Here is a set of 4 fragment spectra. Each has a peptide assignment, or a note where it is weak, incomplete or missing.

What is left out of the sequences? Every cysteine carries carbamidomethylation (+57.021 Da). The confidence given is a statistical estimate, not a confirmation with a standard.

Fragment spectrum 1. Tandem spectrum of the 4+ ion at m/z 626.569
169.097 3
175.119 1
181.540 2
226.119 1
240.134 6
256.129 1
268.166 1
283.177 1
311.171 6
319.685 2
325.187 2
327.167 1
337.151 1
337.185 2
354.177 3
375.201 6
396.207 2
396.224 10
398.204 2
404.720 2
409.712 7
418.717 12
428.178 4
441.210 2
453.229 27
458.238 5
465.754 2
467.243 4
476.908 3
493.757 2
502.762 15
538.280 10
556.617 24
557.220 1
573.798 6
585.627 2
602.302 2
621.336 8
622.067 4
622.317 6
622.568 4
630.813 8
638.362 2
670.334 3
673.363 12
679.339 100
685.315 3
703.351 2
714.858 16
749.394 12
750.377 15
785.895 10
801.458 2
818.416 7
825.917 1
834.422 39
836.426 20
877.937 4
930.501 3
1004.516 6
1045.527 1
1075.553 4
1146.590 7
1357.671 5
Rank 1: APVQPQQSPAAAPGGTDEKPSGKER (80%); alternatively PAVQPQQSPAAAPGGTDEKPSGKER (15%)
Two adjacent residues could be the other way round.
Identified fragments for the leading candidate:
| m/z | ion |
|---|---|
| 175.119 | y1 |
| 673.363 | y6 |
| 337.185 | y6++ |
| 801.458 | y7 |
| 930.501 | y8 |
| 465.754 | y8++ |
| 1045.527 | y9 |
| 602.302 | y11++ |
| 630.813 | y12++ |
| 679.339 | y13++ |
| 453.229 | y13+++ |
| 714.858 | y14++ |
| 476.908 | y14+++ |
| 750.377 | y15++ |
| 785.895 | y16++ |
| 834.422 | y17++ |
| 556.617 | y17+++ |
| 877.937 | y18++ |
| 585.627 | y18+++ |
| 703.351 | y21+++ |
| 169.097 | b2 |
| 268.166 | b3 |
| 396.224 | b4 |
| 621.336 | b6 |
| 749.394 | b7 |
| 836.426 | b8 |
| 1004.516 | b10 |
| 1075.553 | b11 |
| 1146.590 | b12 |
| 670.334 | y13-H2O++ |
| 818.416 | b8-H2O |
| 622.067 | precursor-H2O++++ |
| 622.317 | precursor-NH3++++ |
| 226.119 | int QP |
| 240.134 | int PAA |
| 256.129 | int SPA |
| 311.171 | int PAAA |
| 325.187 | int PVQ |
| 327.167 | int SPAA |
| 354.177 | int QPQ |
| 428.178 | int PGGTD |
| 441.210 | int PQQS |
| 557.220 | int PGGTDE |
| 622.568 | precursor-NH3++++ isotope |

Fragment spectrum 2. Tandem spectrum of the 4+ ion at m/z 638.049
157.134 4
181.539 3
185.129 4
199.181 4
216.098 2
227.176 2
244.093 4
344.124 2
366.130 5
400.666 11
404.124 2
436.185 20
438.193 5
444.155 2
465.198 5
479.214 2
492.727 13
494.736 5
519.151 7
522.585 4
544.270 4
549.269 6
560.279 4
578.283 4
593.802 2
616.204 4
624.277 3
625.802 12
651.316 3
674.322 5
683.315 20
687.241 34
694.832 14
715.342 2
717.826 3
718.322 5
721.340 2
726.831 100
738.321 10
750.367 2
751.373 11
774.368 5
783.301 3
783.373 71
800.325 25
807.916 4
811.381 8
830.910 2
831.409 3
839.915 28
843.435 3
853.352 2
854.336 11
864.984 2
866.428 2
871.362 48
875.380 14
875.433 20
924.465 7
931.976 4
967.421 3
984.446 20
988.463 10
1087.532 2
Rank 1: NECDPALALLSDYVLHNSNTM(ox)R (99%)
Calculated mass: 2548.1686 Da
Backbone bonds with an ion: 16 of 21
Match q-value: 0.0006
Source protein: 26S proteasome non-ATPase regulatory subunit 2 (PSMD2, Q13200)
Order not fixed by the main ion series: N1-E2, S18-R22
Identified fragments:
| m/z | ion |
|---|---|
| 624.277 | y5 |
| 738.321 | y6 |
| 875.380 | y7 |
| 438.193 | y7++ |
| 988.463 | y8 |
| 494.736 | y8++ |
| 1087.532 | y9 |
| 544.270 | y9++ |
| 625.802 | y10++ |
| 683.315 | y11++ |
| 726.831 | y12++ |
| 783.373 | y13++ |
| 522.585 | y13+++ |
| 839.915 | y14++ |
| 560.279 | y14+++ |
| 875.433 | y15++ |
| 931.976 | y16++ |
| 244.093 | b2 |
| 404.124 | b3 |
| 519.151 | b4 |
| 616.204 | b5 |
| 687.241 | b6 |
| 800.325 | b7 |
| 871.362 | b8 |
| 984.446 | b9 |
| 674.322 | y6-CH4SO |
| 811.381 | y7-CH4SO |
| 924.465 | y8-CH4SO |
| 593.802 | y10-CH4SO++ |
| 651.316 | y11-CH4SO++ |
| 694.832 | y12-CH4SO++ |
| 717.826 | y12-H2O++ |
| 718.322 | y12-NH3++ |
| 751.373 | y13-CH4SO++ |
| 774.368 | y13-H2O++ |
| 807.916 | y14-CH4SO++ |
| 830.910 | y14-H2O++ |
| 831.409 | y14-NH3++ |
| 843.435 | y15-CH4SO++ |
| 866.428 | y15-H2O++ |
| 783.301 | b7-NH3 |
| 853.352 | b8-H2O |
| 854.336 | b8-NH3 |
| 967.421 | b9-NH3 |
| 216.098 | a2 |
| 157.134 | int AL-CO |
| 185.129 | int AL |
| 199.181 | int LL-CO |
| 227.176 | int LL |
| 366.130 | int SDY |
| 444.155 | int CDPA |
| 465.198 | int SDYV |
| 479.214 | int LSDY |

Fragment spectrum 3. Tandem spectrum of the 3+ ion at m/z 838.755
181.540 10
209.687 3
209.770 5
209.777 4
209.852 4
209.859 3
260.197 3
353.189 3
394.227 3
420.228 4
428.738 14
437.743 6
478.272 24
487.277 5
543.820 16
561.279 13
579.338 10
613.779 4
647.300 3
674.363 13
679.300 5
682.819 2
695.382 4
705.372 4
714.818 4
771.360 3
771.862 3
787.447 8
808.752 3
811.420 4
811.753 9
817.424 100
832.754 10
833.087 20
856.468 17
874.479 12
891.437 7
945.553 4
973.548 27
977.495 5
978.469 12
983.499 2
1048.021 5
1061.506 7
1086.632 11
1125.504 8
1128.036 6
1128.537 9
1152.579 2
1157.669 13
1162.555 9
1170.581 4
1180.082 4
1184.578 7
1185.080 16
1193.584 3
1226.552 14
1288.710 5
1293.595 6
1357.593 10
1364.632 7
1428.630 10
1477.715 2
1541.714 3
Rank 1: RFAADIISVLAMTM(ox)SGERECLK (99%)
Calculated mass: 2513.2440 Da
Backbone bonds with an ion: 16 of 21
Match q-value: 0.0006
Source protein: 26S proteasome non-ATPase regulatory subunit 2 (PSMD2, Q13200)
Order not fixed by the main ion series: R1-D5, G16-E17
Identified fragments:
| m/z | ion |
|---|---|
| 260.197 | y2 |
| 420.228 | y3 |
| 705.372 | y5 |
| 353.189 | y5++ |
| 891.437 | y7 |
| 978.469 | y8 |
| 1125.504 | y9 |
| 1226.552 | y10 |
| 613.779 | y10++ |
| 1357.593 | y11 |
| 679.300 | y11++ |
| 1428.630 | y12 |
| 714.818 | y12++ |
| 1541.714 | y13 |
| 771.360 | y13++ |
| 977.495 | y17++ |
| 561.279 | b5 |
| 674.363 | b6 |
| 787.447 | b7 |
| 394.227 | b7++ |
| 874.479 | b8 |
| 437.743 | b8++ |
| 973.548 | b9 |
| 487.277 | b9++ |
| 1086.632 | b10 |
| 543.820 | b10++ |
| 1157.669 | b11 |
| 579.338 | b11++ |
| 1288.710 | b12 |
| 695.382 | b13++ |
| 983.499 | b18++ |
| 1048.021 | b19++ |
| 1128.036 | b20++ |
| 1184.578 | b21++ |
| 1061.506 | y9-CH4SO |
| 1162.555 | y10-CH4SO |
| 1293.595 | y11-CH4SO |
| 647.300 | y11-CH4SO++ |
| 1364.632 | y12-CH4SO |
| 682.819 | y12-CH4SO++ |
| 1477.715 | y13-CH4SO |
| 1170.581 | y21-H2O++ |
| 856.468 | b8-H2O |
| 428.738 | b8-H2O++ |
| 478.272 | b9-H2O++ |
| 945.553 | a9 |
| 817.424 | precursor-CH4SO+++ |
| 832.754 | precursor-H2O+++ |
| 833.087 | precursor-NH3+++ |
| 771.862 | y13++ isotope |
| 1128.537 | b20++ isotope |
| 1185.080 | b21++ isotope |

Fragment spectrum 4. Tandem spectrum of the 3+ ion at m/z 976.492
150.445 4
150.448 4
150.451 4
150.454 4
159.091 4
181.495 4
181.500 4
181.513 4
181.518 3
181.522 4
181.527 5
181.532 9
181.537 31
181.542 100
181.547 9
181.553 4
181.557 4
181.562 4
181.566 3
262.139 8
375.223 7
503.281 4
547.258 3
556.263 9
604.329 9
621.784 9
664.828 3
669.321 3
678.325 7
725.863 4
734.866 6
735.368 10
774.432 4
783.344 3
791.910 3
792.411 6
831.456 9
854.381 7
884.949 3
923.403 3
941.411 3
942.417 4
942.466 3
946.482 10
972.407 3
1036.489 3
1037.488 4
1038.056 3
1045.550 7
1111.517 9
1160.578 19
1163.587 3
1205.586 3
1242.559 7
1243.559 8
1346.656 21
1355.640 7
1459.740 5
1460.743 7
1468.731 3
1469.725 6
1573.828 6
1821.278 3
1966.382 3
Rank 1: DHGMLSAAASLGMILLWDVDGGLTQIDK (99%)
Calculated mass: 2926.4569 Da
Backbone bonds with an ion: 17 of 27
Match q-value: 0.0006
Source protein: 26S proteasome non-ATPase regulatory subunit 2 (PSMD2, Q13200)
Order not fixed by the main ion series: D1-A8, L11-G12, G22-L23, D27-K28
Identified fragments:
| m/z | ion |
|---|---|
| 262.139 | y2 |
| 375.223 | y3 |
| 503.281 | y4 |
| 604.329 | y5 |
| 774.432 | y7 |
| 831.456 | y8 |
| 946.482 | y9 |
| 1045.550 | y10 |
| 1160.578 | y11 |
| 1346.656 | y12 |
| 1459.740 | y13 |
| 783.344 | b8 |
| 854.381 | b9 |
| 941.411 | b10 |
| 1111.517 | b12 |
| 556.263 | b12++ |
| 1242.559 | b13 |
| 621.784 | b13++ |
| 1355.640 | b14 |
| 678.325 | b14++ |
| 1468.731 | b15 |
| 734.866 | b15++ |
| 664.828 | y12-H2O++ |
| 923.403 | b10-H2O |
| 1036.489 | b11-H2O |
| 547.258 | b12-H2O++ |
| 669.321 | b14-H2O++ |
| 725.863 | b15-H2O++ |
| 159.091 | immonium W |
| 735.368 | b15++ isotope |
| 942.417 | b10 isotope |
| 1243.559 | b13 isotope |
| 1460.743 | y13 isotope |

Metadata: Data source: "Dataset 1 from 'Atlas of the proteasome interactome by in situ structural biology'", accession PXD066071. Sample: Homo sapiens. In situ photo-crosslinking (SDA, UV) of HCT116 cells with a tagged proteasome subunit, followed by pull-down and crosslinking mass spectrometry to map proteasome interactions. These runs are size-exclusion fractions of enriched crosslinked peptides from the 26S proteasome, measured with a BoxCar method. Cells crosslinked with SDA and UV, streptavidin pull-down, TEV elution, digestion; peptides fractionated by size exclusion (Superdex 30) then SCX; Orbitrap Eclipse, BoxCar acquisition, optional FAIMS. Proteolysis was carried out with trypsin. MS/MS acquired on Orbitrap Eclipse.